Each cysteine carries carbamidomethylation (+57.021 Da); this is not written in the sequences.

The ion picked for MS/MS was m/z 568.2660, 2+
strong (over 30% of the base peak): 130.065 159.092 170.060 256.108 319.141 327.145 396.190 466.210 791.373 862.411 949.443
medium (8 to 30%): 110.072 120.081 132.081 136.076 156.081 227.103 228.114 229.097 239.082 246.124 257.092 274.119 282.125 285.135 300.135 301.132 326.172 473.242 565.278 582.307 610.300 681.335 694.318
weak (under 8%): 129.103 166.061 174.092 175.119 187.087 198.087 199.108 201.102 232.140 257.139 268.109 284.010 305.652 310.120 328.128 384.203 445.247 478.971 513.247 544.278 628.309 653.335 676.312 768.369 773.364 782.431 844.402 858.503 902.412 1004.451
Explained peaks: y2 (319.141), y3 (466.210), y4 (565.278), y5 (694.318), y6 (791.373), y6++ (396.190), y7 (862.411), y8 (949.443), b2 (274.119), y2-H2O (301.132), y5-H2O (676.312), y6-H2O (773.364), y7-H2O (844.402), b2-H2O (256.108), b3-H2O (327.145), a2 (246.124), PE-CO internal (199.108), PE internal (227.103), FH-CO internal (257.139), FH internal (285.135), PEV internal (326.172), VFH internal (384.203), PEVF internal (473.242), EVFH internal (513.247), PEVFH internal (610.300), Imm-H (110.072), Imm-F (120.081), Imm-Y (136.076), Imm-W (159.092)
Potential peptides: {"WSAPEVFHY": "high, 99%"}
Modified residues: none | Formula: C56H70N12O14 | Calculated mass: 1134.5134 Da | Mass error: +3.5 ppm | Intensity explained: 69% | Backbone bonds with an ion: 7 of 8 | Protein match: Cytoplasmic tyrosine-protein kinase BMX (BMX, P51813) | Observed mass: 1134.517 Da

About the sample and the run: Material from Homo sapiens was analysed. The experiment used HCD for fragmentation.